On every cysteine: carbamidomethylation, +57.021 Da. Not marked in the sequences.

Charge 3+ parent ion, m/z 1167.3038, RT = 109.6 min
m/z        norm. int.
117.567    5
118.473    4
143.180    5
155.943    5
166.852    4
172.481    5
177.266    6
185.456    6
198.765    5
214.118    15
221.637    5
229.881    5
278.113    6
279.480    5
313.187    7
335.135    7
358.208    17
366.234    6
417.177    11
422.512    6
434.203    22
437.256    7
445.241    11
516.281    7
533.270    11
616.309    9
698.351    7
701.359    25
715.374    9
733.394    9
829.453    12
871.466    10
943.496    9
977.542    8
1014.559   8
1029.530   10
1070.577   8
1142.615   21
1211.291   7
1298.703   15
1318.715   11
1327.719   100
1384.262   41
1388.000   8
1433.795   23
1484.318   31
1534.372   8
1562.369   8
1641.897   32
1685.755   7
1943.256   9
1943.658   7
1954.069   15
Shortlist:
  VNYGVTVLPTFK[Acetyl]GQPSKPFVGVLSAGINAASPNK (confidence 80%)
Neutral mass: 3498.890 Da
What each peak is: 1327.719 y26++, 1384.262 y27++, 1641.897 y17+, 1484.318 y29++, 701.359 y7+, 1433.795 y28++, 434.203 b4+, 1142.615 y12+, 358.208 y3+, 1954.069 y20+, 1298.703 y14+, 214.118 b2+, 829.453 b8-NH3+, 417.177 b4-NH3+, 1318.715 y26-H2O++, 445.241 y4+, 533.270 b5+, 871.466 y9+, 1029.530 y11+, 733.394 b7+, 715.374 b7-H2O+, 616.309 b6-H2O+, 977.542 y20++, 1562.369 y31++, 516.281 y5+, 313.187 PSK internal, 335.135 NYG internal, 278.113 NY internal

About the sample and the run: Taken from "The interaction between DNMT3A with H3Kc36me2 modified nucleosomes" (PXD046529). This one is from Homo sapiens. Cross-linking mass spectrometry of recombinant DNMT3A1 (residues 1-427) bound to H3Kc36me2-modified nucleosomes, to map the interfaces between the methyltransferase and the nucleosome. All runs come from one cross-linked complex and are repeat injections or replicates, with no condition groups. Sample details: material: recombinant DNMT3A1 (1-427) in complex with H3Kc36me2 nucleosomes; treatment: EDC/sulfo-NHS cross-linking; extract: gel bands above DNMT3A1 1-427, tryptic digest. Proteins were proteolysed with trypsin. Recorded on Orbitrap Fusion Lumos.